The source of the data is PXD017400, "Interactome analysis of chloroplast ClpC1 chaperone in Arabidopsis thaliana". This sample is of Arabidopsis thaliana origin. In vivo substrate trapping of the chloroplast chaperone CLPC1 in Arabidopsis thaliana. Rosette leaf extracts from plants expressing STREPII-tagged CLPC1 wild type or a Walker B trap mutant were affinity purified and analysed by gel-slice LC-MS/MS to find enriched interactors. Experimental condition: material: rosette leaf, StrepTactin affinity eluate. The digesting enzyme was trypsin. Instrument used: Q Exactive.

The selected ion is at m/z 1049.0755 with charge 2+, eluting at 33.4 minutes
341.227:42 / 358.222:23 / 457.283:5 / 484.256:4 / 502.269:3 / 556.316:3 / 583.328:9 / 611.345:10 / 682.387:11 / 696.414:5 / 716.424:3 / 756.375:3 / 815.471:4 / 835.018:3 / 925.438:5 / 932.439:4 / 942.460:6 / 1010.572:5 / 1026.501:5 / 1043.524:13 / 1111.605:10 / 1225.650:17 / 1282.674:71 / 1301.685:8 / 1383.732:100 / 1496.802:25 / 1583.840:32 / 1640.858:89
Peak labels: b3 at 358.222, b4 at 457.283, y11²⁺ at 556.316, b6-H2O at 583.328, y6 at 611.345, y7 at 682.387, b7-H2O at 696.414, b8 at 815.471, y10 at 1010.572, y11 at 1111.605, y12 at 1225.650, y13 at 1282.674, y14 at 1383.732, y15 at 1496.802, y16 at 1583.840, y17 at 1640.858
Peptide call: MIIVGSITGNTNTLAGNVPPK
Confidence: secure
PTMs: none; Molecular formula: C91H157N25O29S; Explained intensity: 81%; Bonds covered: 11 of 20; Precursor neutral mass: 2096.136 Da